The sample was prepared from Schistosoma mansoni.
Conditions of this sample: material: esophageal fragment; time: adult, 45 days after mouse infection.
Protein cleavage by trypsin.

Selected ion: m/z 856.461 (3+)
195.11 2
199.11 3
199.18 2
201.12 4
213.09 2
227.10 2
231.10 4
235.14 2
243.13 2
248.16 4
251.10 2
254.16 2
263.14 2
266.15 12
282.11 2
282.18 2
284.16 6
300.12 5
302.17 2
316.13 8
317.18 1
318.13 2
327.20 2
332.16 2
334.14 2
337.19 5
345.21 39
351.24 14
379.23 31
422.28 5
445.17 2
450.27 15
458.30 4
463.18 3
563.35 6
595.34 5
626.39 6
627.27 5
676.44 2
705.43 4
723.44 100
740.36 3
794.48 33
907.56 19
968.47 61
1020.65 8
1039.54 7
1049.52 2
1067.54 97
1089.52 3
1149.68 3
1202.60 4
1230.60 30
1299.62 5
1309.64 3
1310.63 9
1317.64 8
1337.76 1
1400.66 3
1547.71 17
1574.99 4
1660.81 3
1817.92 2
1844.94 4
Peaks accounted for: y2 at 248.16 | y3 at 345.21 | y4 at 458.30 | y6 at 626.39 | y7 at 723.44 | y8 at 794.48 | y9 at 907.56 | y10 at 1020.65 | y11 at 1149.68 | y13 at 1337.76 | b2 at 254.16 | b5 at 627.27 | b6 at 740.36 | b8 at 968.47 | b9 at 1067.54 | b10 at 1230.60 | b11 at 1317.64 | b13 at 1547.71 | b14 at 1660.81 | b16 at 1844.94 | y3-H2O at 327.20 | y7-H2O at 705.43 | b9-H2O at 1049.52 | b11-H2O at 1299.62 | b12-H2O at 1400.66 | a9 at 1039.54 | a10 at 1202.60 | int(PP) at 195.11 | int(PT) at 199.11 | int(TE-H2O) at 213.09 | int(PE) at 227.10 | int(TE) at 231.10 | int(VY-CO) at 235.14 | int(EL) at 243.13 | int(YS) at 251.10 | int(VY) at 263.14 | int(APP) at 266.15 | int(IAP) at 282.18 | int(STE-H2O) at 300.12 | int(STE) at 318.13 | int(APPA) at 337.19 | int(IAPP) at 379.23
Shortlist:
1) RPEEDLDIVYSTELIAPPAIPTK (0.99)
Calculated mass: 2566.3530 Da; Backbone bonds with an ion: 16 of 22; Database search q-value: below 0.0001; Measured neutral mass: 2566.361 Da